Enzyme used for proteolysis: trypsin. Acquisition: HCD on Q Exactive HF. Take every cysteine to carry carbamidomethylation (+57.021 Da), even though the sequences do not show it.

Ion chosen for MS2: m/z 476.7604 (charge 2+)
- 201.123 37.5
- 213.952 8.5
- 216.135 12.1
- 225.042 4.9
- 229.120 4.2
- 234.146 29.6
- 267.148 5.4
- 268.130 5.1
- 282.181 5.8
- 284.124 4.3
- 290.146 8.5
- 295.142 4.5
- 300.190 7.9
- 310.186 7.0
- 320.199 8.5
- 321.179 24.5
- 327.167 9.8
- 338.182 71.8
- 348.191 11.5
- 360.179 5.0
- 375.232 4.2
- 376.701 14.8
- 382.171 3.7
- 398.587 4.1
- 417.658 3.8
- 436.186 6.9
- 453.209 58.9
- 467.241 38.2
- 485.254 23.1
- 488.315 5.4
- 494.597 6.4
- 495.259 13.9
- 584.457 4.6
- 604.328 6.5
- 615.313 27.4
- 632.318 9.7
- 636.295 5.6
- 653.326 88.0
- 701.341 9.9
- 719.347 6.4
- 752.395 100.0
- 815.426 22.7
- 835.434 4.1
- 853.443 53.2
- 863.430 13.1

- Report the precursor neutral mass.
  The expression (m/z − 1.00728) × 2 evaluates to 951.506 Da.

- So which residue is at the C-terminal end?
  The residue is arginine (R).

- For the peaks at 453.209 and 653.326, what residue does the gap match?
  A difference of 200.117 is observed; it matches lysine (K) with lactylation, residue mass 200.116.

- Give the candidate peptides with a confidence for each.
  - VTVK(+72.02)YDR: 90%

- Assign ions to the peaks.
  201.123,b2
282.181,b3-18
290.146,y2
300.190,b3
327.167,y4^2
376.701,y5^2
436.186,y3-17
453.209,y3
636.295,y4-17
653.326,y4
752.395,y5
835.434,y6-18
853.443,y6

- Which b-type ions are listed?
  b2 and b3.